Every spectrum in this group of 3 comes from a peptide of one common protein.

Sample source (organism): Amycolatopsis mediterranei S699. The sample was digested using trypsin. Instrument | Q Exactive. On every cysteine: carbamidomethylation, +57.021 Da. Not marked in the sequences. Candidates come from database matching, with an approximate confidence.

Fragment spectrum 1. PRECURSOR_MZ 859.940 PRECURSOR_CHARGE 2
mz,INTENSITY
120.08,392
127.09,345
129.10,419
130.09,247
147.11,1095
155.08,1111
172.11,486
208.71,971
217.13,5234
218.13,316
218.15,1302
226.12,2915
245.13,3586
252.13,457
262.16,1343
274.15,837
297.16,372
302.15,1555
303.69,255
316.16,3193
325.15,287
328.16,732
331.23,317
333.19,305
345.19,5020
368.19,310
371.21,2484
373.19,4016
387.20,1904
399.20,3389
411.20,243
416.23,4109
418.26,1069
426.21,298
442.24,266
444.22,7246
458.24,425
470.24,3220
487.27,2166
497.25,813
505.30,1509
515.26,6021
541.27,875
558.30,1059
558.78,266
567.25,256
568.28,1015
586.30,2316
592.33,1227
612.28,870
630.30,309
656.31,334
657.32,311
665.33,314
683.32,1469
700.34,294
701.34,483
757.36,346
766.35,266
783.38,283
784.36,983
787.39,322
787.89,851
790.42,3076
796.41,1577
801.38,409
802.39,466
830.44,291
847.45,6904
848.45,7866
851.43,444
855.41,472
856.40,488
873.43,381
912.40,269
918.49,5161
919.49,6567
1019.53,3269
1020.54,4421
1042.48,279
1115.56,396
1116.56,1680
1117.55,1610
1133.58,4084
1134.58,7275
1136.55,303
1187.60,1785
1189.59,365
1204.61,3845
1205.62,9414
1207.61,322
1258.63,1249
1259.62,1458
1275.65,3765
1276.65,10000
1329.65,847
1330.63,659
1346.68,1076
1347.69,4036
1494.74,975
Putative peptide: AGPFAAANTAGPTSSSLAK 99%
Assignments:
120.08,imm F
127.09,internal GP-CO
129.10,y(1)-H2O
130.09,y(1)-NH3
147.11,y(1)
155.08,internal GP
217.13,internal PF-CO
218.15,y(2)
226.12,b(3)
245.13,internal PF
302.15,internal GPF
316.16,internal PFA
331.23,y(3)
345.19,a(4)
373.19,b(4)
387.20,internal PFAA
416.23,a(5)
418.26,y(4)
426.21,b(5)-H2O
444.22,b(5)
458.24,internal PFAAA
487.27,a(6)
497.25,b(6)-H2O
505.30,y(5)
515.26,b(6)
558.30,a(7)
558.78,y(12)-NH3^2+
568.28,b(7)-H2O
586.30,b(7)
592.33,y(6)
665.33,y(15)-NH3^2+
683.32,b(8)-NH3
700.34,b(8)
783.38,b(9)-H2O
784.36,b(9)-NH3
787.39,y(17)-NH3^2+
790.42,y(8)
801.38,b(9)
847.45,y(9)
918.49,y(10)
1019.53,y(11)
1115.56,y(12)-H2O
1116.56,y(12)-NH3
1133.58,y(12)
1187.60,y(13)-NH3
1204.61,y(13)
1258.63,y(14)-NH3
1259.62,y(14)-NH3 isotope
1275.65,y(14)
1329.65,y(15)-NH3
1346.68,y(15)

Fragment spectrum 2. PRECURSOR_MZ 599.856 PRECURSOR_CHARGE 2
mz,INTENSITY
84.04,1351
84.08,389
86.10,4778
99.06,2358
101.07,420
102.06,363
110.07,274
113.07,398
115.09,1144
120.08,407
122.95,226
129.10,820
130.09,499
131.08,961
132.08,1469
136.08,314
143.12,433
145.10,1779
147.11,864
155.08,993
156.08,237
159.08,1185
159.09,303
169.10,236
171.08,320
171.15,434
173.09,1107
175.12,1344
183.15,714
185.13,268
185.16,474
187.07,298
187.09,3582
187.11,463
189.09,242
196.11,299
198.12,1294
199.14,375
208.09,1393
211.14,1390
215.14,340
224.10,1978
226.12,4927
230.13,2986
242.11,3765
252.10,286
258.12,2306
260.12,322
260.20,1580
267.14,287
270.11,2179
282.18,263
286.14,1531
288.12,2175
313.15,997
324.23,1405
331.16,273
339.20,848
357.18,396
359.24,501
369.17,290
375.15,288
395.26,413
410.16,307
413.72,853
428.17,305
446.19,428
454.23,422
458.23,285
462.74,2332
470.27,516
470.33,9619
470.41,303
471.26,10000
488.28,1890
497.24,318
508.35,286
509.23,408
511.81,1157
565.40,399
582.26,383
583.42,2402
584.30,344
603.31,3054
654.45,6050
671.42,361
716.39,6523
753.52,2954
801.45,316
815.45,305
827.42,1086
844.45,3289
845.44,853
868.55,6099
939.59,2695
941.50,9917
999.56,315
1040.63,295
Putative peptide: ASTADVALPLLK 99%
Assignments:
84.08,imm K-NH3
86.10,imm L/I
129.10,y(1)-H2O
130.09,y(1)-NH3
131.08,a(2)
147.11,y(1)
159.08,b(2)
242.11,b(3)-H2O
260.12,b(3)
260.20,y(2)
270.11,internal TAD-H2O
282.18,internal ALP
286.14,internal ADV
288.12,internal TAD
313.15,b(4)-H2O
324.23,internal LPL
331.16,b(4)
357.18,internal ADVA
375.15,internal STAD
395.26,internal ALPL
428.17,b(5)-H2O
446.19,b(5)
470.33,y(4)
511.81,y(10)-H2O^2+
583.42,y(5)
654.45,y(6)
753.52,y(7)
868.55,y(8)
939.59,y(9)
1040.63,y(10)
Probable second peptide in the scan: AWPQIDELAR/2 at m/z 599.81, with y(1) 175.12, b(2) 258.12, y(3) 359.24, y(4) 488.28, y(5) 603.31, y(6) 716.39, y(7) 844.45, y(8) 941.50

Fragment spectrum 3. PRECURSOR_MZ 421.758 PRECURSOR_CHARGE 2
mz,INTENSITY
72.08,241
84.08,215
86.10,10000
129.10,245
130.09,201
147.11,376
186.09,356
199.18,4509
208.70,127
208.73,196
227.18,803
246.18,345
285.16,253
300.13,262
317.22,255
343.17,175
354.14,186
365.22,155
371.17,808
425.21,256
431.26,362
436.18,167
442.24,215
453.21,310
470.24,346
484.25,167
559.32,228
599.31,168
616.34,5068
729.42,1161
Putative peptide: LLGQNAVK 99%
Assignments:
72.08,imm V
84.08,imm K-NH3
86.10,imm L/I
129.10,y(1)-H2O
130.09,y(1)-NH3
147.11,y(1)
186.09,internal GQ
199.18,a(2)
227.18,b(2)
246.18,y(2)
285.16,internal NAV
300.13,internal GQN
317.22,y(3)
365.22,y(7)^2+
371.17,internal GQNA
431.26,y(4)
559.32,y(5)
599.31,y(6)-NH3
616.34,y(6)
729.42,y(7)

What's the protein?
Secreted protein (RAM_03835, A0A9R0NRF1).

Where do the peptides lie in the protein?
LLGQNAVK (45-52), AGPFAAANTAGPTSSSLAK (53-71), ASTADVALPLLK (100-111).

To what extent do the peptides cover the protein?
Residues covered: 39; residues in the protein: 255; coverage: 15%.